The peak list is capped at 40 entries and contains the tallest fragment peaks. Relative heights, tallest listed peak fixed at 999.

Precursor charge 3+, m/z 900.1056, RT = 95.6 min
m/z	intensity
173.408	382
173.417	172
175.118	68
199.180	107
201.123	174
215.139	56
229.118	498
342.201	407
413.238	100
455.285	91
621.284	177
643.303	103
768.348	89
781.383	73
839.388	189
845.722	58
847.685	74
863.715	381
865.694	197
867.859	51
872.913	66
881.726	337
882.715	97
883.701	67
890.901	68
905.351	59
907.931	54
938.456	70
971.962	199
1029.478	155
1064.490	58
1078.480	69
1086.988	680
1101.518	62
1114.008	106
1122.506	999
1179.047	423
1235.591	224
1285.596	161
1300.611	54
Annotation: y1 = 175.118; y5 = 621.284; y6 = 768.348; y7 = 839.388; y8 = 938.456; y9 = 1101.518; y11 = 1285.596; y11^2+ = 643.303; y16^2+ = 907.931; y17^2+ = 971.962; y18^2+ = 1029.478; y19^2+ = 1086.988; y20^2+ = 1122.506; y21^2+ = 1179.047; y22^2+ = 1235.591; b2 = 229.118; b3 = 342.201; b4 = 455.285; y19-NH3^2+ = 1078.480; a2 = 201.123; int. IIAN(+0.98) = 413.238
First choice: VEIIAN(+0.98)DQGNRTTPSYVAFTDTER (moderate, 75%) or VEILAN(+0.98)DQGNRTTPSYVAFTDTER (very low, 25%)
The sequence fits with Ile and with Leu.

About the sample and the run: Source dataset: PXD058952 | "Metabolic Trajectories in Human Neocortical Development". Material from Homo sapiens was analysed. Proteins were cut into peptides with trypsin. The mass spectrometer used was Orbitrap Fusion, with HCD as the fragmentation method.